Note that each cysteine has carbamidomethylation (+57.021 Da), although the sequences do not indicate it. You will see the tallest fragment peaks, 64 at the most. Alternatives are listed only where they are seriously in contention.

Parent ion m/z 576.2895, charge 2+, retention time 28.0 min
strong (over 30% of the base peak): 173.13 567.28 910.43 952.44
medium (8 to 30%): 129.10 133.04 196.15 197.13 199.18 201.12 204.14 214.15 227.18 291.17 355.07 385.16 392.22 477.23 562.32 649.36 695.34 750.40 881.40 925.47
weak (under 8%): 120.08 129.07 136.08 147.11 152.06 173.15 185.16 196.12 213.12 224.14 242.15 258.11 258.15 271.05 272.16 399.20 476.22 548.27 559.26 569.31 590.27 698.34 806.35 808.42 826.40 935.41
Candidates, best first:
1. QICTSGLTSGK 99%
Calculated mass: 1150.5652 Da; Mass error: -0.7 ppm; Share of listed intensity explained: 35%; Cleavages seen: 8 of 10; Protein: DNA, SC003 (AO090003000833, Q2UKF1); Taxon: Aspergillus oryzae; Stretches of unproven order: Q1-I2, G6-L7
Assigned peaks: y1-H2O = 129.10, Imm-C(cam) = 133.04, y1 = 147.11, y2 = 204.14, a2 = 214.15, b2-H2O = 224.14, b2 = 242.15, SGL internal = 258.15, GLT internal = 272.16, y3 = 291.17, b3-NH3 = 385.16, y4 = 392.22, y6 = 562.32, precursor-H2O++ = 567.28, y7 = 649.36, y8 = 750.40, y9 = 910.43

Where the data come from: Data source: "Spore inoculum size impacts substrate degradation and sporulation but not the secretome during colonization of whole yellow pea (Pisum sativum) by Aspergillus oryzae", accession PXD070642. Species listed for the study: Lathyrus oleraceus and Aspergillus oryzae RIB40. Experimental condition: material: aqueous extract of colonized pea; time: 7 days; medium: whole yellow pea (solid-state fermentation). Enzyme: trypsin. Note that the instrument was Orbitrap Exploris 480.